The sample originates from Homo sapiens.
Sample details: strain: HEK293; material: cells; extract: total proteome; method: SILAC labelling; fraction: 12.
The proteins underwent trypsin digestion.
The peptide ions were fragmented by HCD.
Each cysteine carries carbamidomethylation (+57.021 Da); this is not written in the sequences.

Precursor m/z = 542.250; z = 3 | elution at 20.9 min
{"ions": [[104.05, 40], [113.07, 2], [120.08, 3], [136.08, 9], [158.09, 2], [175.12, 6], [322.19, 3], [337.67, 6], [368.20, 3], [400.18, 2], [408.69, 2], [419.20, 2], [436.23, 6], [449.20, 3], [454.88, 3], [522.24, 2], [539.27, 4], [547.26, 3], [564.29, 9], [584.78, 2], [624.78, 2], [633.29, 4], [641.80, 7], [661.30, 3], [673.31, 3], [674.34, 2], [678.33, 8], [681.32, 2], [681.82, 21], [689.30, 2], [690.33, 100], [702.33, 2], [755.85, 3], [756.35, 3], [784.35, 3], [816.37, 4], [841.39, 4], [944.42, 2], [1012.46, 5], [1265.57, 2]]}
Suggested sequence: GGMPNRGNYNQNFR, probability 0.99
Monoisotopic mass: 1623.7325 Da
From protein: Heterogeneous nuclear ribonucleoprotein U (HNRNPU, Q00839)
Order not fixed by the main ion series: G7-N8
Ion assignments: 175.12 = y1, 322.19 = y2, 436.23 = y3, 564.29 = y4, 678.33 = y5, 841.39 = y6, 1012.46 = y8, 584.78 = y9++, 641.80 = y10++, 690.33 = y11++, 755.85 = y12++, 784.35 = b8, 158.09 = y1-NH3, 419.20 = y3-NH3, 547.26 = y4-NH3, 661.30 = y5-NH3, 1265.57 = y10-NH3, 633.29 = y10-NH3++, 681.82 = y11-NH3++, 756.35 = a8, 368.20 = int PNR, 539.27 = int PNRGN, 702.33 = int PNRGNY, 104.05 = imm. M, 120.08 = imm. F, 136.08 = imm. Y